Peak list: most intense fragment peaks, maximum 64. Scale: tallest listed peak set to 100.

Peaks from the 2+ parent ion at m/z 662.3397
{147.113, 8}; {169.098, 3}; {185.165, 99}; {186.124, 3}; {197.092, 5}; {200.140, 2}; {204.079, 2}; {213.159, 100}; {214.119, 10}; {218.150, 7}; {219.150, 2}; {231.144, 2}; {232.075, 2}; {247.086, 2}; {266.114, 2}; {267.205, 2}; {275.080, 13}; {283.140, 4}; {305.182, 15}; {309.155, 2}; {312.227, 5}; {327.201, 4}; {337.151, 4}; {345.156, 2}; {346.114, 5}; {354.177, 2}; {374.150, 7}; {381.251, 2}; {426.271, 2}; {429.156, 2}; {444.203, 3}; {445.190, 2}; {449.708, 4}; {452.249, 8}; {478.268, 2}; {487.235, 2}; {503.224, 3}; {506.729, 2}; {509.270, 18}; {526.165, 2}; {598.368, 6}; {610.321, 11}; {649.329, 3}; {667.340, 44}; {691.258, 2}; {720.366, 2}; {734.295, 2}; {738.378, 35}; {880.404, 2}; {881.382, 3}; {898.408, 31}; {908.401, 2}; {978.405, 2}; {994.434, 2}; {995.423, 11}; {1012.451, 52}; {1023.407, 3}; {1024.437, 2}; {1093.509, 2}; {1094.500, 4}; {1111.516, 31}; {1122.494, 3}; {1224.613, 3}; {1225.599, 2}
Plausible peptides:
  VLVNC[+57.0215]AGTGFSAK (confidence 0.99)
Formula: C57H94N16O18S; Precursor mass error: -0.3 ppm; Matched intensity: 88%; Protein's organism: Cupriavidus metallidurans; Precursor neutral mass: 1322.665 Da
Ions assigned: 147.113 is y1; 185.165 is a2; 186.124 is internal VN-28; 200.140 is y2-18; 204.079 is internal C[+57.0215]A-28; 213.159 is b2; 214.119 is internal VN; 218.150 is y2; 232.075 is internal C[+57.0215]A; 247.086 is internal NC[+57.0215]-28; 275.080 is internal NC[+57.0215]; 305.182 is y3; 312.227 is b3; 327.201 is internal LVN; 374.150 is internal VNC[+57.0215]; 426.271 is b4; 449.708 is y9^2; 452.249 is y4; 487.235 is internal LVNC[+57.0215]; 506.729 is y10^2; 509.270 is y5; 610.321 is y6; 649.329 is y7-18; 667.340 is y7; 720.366 is y8-18; 738.378 is y8; 880.404 is y9-18; 881.382 is y9-17; 898.408 is y9; 994.434 is y10-18; 995.423 is y10-17; 1012.451 is y10; 1093.509 is y11-18; 1094.500 is y11-17; 1111.516 is y11; 1224.613 is y12

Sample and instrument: Species of origin: Cupriavidus metallidurans CH34. Sample conditions: medium: Tris-buffered mineral salt medium with sodium gluconate. The proteins were cleaved with trypsin. Instrument: Orbitrap Exploris 480 (fragmentation by HCD).